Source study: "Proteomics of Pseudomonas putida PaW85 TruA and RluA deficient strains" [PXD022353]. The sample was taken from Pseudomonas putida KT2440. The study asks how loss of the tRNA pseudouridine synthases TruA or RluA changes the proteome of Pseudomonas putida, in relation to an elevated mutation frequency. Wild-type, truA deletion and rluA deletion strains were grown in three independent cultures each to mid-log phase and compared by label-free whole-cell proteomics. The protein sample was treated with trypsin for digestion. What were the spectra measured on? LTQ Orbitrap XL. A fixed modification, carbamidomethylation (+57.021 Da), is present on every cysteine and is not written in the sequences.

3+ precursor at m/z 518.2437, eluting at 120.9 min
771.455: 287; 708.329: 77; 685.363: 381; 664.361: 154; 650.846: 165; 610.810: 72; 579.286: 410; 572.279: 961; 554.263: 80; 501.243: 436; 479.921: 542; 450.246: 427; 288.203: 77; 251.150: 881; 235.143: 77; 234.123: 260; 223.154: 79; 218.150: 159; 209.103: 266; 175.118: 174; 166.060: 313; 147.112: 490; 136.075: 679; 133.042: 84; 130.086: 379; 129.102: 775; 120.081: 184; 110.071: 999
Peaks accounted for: y1 +R = 175.118, y3 +YY = 501.243, y4 +A = 572.279, y5 +L = 685.363, b2 +HA = 209.103, b5 +AGI = 450.246, b6 +E = 579.286, b7 +E = 708.329, imm H = 110.071, imm C(cam) = 133.042, imm Y = 136.075
Sequences that fit:
1. HAAGIEECLAYYR - almost certain, 99%
Modifications: only the fixed ones | Formula: C68H101N19O21S | Calculated mass: 1551.7140 Da | Precursor error: -3.1 ppm | Bond coverage: 8 of 12 | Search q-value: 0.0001 | Source protein: DNA ligase (ligA, Q88F25) | Taxon: Pseudomonas putida | Residues the ladder does not order: H1-A2, A3-I5